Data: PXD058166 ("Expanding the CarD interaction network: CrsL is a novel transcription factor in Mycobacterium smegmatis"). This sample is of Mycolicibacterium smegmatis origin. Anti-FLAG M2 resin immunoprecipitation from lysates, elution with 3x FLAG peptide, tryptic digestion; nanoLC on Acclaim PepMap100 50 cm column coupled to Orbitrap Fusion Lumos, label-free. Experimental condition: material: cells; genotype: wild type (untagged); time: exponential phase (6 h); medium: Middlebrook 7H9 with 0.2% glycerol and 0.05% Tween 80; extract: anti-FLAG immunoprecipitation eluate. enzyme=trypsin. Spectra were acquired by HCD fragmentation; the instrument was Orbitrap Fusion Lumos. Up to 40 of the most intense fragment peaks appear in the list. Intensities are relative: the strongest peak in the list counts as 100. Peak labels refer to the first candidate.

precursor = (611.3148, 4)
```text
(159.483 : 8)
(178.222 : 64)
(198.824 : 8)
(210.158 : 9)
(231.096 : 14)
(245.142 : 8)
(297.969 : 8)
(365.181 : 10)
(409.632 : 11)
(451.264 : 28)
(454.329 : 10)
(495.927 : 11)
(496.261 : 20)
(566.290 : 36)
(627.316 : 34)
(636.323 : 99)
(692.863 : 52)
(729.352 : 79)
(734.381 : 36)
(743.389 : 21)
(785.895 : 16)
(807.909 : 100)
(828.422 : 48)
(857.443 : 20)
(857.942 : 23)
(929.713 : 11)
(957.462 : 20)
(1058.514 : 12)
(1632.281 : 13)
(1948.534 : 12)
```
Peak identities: 451.26 -> y3, 566.29 -> y4, 729.35 -> y5, 365.18 -> y5^2+, 828.42 -> y6, 957.46 -> y7, 1058.51 -> y8, 636.32 -> b12^2+, 692.86 -> b13^2+, 743.39 -> b14^2+, 495.93 -> b14^3+, 807.91 -> b15^2+, 857.44 -> b16^2+, 627.32 -> b12-H2O^2+, 734.38 -> b14-H2O^2+, 231.10 -> int TE, 857.94 -> b16^2+ iso1
Leading candidate: STNRNPRSTVGTITEVYDYLR
Reliability: strong, 90%
Mods: none | Formula: C104H168N32O36 | Monoisotopic mass: 2441.2299 Da | Precursor error: +0.1 ppm | Bond coverage: 7 of 20 | From protein: UvrABC system protein A (uvrA, A0QYW4) | Protein's organism: Mycolicibacterium smegmatis | Precursor neutral mass: 2441.230 Da | Order taken from the database: S1-T12, Y19-R21